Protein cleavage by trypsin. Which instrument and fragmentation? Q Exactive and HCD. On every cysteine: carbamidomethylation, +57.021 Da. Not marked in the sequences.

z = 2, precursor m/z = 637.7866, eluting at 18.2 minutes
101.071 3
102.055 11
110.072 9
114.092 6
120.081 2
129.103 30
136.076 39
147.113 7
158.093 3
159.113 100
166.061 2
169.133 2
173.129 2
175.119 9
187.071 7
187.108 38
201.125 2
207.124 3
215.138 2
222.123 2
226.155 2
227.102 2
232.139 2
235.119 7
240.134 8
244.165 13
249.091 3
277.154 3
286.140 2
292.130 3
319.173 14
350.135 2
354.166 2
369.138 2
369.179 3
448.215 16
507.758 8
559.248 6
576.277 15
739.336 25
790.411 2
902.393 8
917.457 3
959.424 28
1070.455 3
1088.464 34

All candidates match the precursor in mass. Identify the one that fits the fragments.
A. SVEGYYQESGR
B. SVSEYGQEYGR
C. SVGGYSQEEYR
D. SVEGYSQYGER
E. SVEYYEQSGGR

A, namely SVEGYYQESGR. Number of matched b and y ions: 10 for A, 4 for B, 3 for C, 6 for D and 5 for E.

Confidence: confident
Peak annotations:
  159.113 a2
  136.076 immonium Y
  187.108 b2
  1088.464 y9
  959.424 y8
  739.336 y6
  448.215 y4
  576.277 y5
  319.173 y3
  102.055 immonium E
  175.119 y1
  902.393 y7
  187.071 internal EG
  559.248 y5-NH3
  158.093 y1-NH3
  101.071 immonium Q
  1070.455 y9-H2O
  292.130 internal YQ
  286.140 internal VEG
  232.139 y2
  350.135 internal EGY